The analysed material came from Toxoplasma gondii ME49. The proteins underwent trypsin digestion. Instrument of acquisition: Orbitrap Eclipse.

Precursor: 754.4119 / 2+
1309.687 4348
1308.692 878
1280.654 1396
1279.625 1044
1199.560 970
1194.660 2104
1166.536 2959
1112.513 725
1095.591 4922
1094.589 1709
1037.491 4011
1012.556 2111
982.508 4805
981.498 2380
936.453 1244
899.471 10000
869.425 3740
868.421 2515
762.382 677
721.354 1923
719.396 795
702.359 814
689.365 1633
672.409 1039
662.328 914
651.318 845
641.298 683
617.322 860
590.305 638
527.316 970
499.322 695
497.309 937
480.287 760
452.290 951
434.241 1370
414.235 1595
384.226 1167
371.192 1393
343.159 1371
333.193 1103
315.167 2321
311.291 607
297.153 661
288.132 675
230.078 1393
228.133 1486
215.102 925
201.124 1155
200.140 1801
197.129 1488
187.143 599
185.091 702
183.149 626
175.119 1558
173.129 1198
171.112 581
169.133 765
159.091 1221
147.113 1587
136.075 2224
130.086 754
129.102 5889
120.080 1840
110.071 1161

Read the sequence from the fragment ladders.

Given a precursor m/z of 754.4119 and a charge of 2+, the neutral mass equals 1506.809 Da.

We read the y series from the C-terminus, starting from water plus a proton (19.018):
y1 147.113: +128.095 = K
y2 333.193: +186.080 = W
y3 434.241: +101.048 = T
y? 721.354: +287.113 = possibly T + W
y? 868.421: +147.067 = F
y? 981.498: +113.077 = L/I
y? 1094.589: +113.091 = L/I
y? 1308.692: +214.103 = possibly D + V
Taking the last y ion from MH+ leaves 199.12 = possibly A + K

From the N-terminus, the b series, with one proton (1.007) as its origin:
b2 200.140: +199.133 = possibly A + K
b3 315.167: +115.027 = D
b4 414.235: +99.068 = V
b5 527.316: +113.081 = L/I

What the steps support is <199.133>DVLLF<287.113>TWK; they leave the rest open. Leu and Ile weigh the same, so both are written L.

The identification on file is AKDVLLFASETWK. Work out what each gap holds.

The gap of 199.133 is AK, calculated 199.132.
The gap of 287.113 is ASE, calculated 287.112.
Whole peptide: calculated 1506.808 Da, measured 1506.809.

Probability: 99%
What each peak is:
m/z 147.113: y1
m/z 333.193: y2
m/z 434.241: y3
m/z 721.354: y6
m/z 868.421: y7
m/z 981.498: y8
m/z 1094.589: y9
m/z 1308.692: y11
m/z 200.140: b2
m/z 315.167: b3
m/z 414.235: b4
m/z 527.316: b5
m/z 129.102: y1-H2O
m/z 130.086: y1-NH3
m/z 297.153: b3-H2O
m/z 499.322: a5
m/z 120.080: imm(F)
m/z 159.091: imm(W)